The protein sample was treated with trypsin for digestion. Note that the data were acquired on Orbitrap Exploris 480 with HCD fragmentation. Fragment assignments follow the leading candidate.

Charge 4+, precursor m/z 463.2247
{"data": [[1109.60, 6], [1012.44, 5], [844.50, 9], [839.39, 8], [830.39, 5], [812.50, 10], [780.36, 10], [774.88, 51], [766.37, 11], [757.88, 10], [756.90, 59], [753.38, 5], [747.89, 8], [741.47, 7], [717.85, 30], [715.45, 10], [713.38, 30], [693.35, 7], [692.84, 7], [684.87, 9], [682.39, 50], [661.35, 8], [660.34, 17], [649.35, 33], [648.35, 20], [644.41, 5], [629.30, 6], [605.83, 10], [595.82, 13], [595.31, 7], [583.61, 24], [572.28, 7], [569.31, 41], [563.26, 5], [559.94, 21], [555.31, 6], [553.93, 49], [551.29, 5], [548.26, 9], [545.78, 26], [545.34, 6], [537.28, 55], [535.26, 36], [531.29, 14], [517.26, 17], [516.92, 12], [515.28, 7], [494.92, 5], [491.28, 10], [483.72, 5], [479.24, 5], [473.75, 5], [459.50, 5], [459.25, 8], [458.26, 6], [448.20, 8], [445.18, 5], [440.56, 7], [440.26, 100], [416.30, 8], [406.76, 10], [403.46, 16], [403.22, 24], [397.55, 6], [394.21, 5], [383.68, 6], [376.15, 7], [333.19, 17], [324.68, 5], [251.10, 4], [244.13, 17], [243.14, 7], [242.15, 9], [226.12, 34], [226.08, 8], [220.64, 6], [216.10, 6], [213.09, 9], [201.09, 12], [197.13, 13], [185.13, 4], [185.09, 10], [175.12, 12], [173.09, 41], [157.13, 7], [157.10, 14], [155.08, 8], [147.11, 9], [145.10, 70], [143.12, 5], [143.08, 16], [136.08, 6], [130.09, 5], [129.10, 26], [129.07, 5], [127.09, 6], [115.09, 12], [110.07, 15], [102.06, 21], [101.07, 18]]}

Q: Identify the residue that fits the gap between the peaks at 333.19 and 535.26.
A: The residue matching the gap of 202.07 is tryptophan (W) with oxidation, residue mass 202.07.

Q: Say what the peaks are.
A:
175.12  y1
333.19  y3
535.26  y4
648.35  y5
324.68  y5++
531.29  y8++
595.82  y9++
397.55  y9+++
660.34  y10++
440.56  y10+++
717.85  y11++
774.88  y12++
516.92  y12+++
839.39  y13++
559.94  y13+++
583.61  y14+++
173.09  b2
517.26  y4-H2O
766.37  y12-NH3++
830.39  y13-H2O++
155.08  b2-H2O
145.10  a2
102.06  immonium E

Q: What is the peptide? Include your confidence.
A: TAENDEEREKLW(ox)SAR
Confidence: good

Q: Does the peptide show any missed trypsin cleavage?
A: 2: after R8 and K10.

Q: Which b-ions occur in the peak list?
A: b2.